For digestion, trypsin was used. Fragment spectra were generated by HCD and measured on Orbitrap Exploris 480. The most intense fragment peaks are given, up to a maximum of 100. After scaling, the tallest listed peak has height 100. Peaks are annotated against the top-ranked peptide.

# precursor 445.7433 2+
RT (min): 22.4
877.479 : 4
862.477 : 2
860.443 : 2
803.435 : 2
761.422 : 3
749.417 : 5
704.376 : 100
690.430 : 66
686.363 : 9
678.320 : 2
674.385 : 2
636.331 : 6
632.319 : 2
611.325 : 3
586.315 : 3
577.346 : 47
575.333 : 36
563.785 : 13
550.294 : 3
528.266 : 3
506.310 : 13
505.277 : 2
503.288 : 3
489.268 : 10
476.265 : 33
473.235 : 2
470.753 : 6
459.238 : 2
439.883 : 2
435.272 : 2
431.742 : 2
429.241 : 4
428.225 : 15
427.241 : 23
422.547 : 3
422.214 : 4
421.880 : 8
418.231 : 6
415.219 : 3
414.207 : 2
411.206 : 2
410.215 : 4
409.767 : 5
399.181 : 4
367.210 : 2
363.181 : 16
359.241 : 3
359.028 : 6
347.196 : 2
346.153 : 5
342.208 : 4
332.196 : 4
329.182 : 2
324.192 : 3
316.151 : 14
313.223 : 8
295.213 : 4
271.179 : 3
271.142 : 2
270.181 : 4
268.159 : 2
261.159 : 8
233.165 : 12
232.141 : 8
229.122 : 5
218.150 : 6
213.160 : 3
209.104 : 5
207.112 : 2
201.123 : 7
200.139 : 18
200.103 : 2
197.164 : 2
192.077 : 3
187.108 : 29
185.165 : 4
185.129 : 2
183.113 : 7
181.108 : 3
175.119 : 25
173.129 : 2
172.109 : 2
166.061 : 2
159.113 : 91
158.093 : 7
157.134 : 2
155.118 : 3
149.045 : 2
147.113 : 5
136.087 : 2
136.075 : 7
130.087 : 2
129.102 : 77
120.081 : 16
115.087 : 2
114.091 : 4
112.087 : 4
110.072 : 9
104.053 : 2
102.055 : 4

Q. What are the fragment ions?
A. 175.119: y1 +R; 232.141: y2 +G; 363.181: y3 +M; 476.265: y4 +L; 575.333: y5 +V; 704.376: y6 +E; 187.108: b2 +SV; 316.151: b3 +E; 415.219: b4 +V; 158.093: y1-17; 346.153: y3-17; 459.238: y4-17; 686.363: y6-18; 159.113: a2; 185.165: VL-28 internal; 213.160: VL internal; 102.055: E immonium; 104.053: M immonium; 112.087: R-17 immonium

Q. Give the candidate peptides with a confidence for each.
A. SVEVLMGR (confidence 0.99)
Likely also present: ISEKQLFAAEAK [z=3] - 147.113: y1; 201.123: b2; 218.150: y2; 418.231: y4; 489.268: y5; 586.315: b5; 636.331: y6; 749.417: y7; 877.479: y8